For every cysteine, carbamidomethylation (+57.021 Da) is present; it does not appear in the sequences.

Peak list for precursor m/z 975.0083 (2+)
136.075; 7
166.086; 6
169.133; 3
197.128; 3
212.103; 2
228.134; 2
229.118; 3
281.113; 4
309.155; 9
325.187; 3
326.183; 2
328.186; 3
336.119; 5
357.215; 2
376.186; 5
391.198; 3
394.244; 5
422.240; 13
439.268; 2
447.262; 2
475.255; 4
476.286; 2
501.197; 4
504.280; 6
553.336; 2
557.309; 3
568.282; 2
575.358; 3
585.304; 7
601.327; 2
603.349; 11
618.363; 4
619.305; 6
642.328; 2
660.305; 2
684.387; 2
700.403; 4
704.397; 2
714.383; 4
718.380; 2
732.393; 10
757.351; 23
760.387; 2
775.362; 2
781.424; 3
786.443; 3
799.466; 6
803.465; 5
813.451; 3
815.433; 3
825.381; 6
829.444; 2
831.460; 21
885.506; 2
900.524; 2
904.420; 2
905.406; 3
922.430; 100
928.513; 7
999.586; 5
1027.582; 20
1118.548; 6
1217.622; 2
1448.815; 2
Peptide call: VEKFDLVPVPPNLYGDF
ID confidence: 0.99
Other contenders: none close
Mods: none
Elemental formula: C94H137N19O26
Calculated mass: 1947.9982 Da
Share of listed intensity explained: 77%
Backbone bonds with an ion: 12 of 16
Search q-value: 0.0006
Neutral mass: 1948.002 Da
Order not shown by the fragments: V1-E2, P11-L13, Y14-G15
Fragment annotation:
136.075 Y immonium
166.086 y1
169.133 VP-CO internal
197.128 VP internal
212.103 PN internal
228.134 NL internal
229.118 b2
281.113 y2
309.155 PPN internal
325.187 PNL internal
328.186 DLV internal
336.119 YGD internal
357.215 b3
376.186 FDL internal
391.198 KFD internal
422.240 PPNL internal
475.255 FDLV internal
476.286 a4
501.197 y4
504.280 b4
585.304 PPNLY internal
618.363 PVPPNL internal
619.305 b5
642.328 PPNLYG internal
704.397 a6
714.383 b6-H2O
732.393 b6
803.465 a7
813.451 b7-H2O
825.381 y7
831.460 b7
900.524 a8
904.420 y8-H2O
905.406 y8-NH3
922.430 y8
928.513 b8
999.586 a9
1027.582 b9
1118.548 y10
1217.622 y11
1448.815 b13

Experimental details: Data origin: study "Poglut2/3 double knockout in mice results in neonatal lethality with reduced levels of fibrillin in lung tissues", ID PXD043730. Species sampled: Mus musculus. The peptides result from digestion with trypsin. These are HCD spectra acquired on Q Exactive.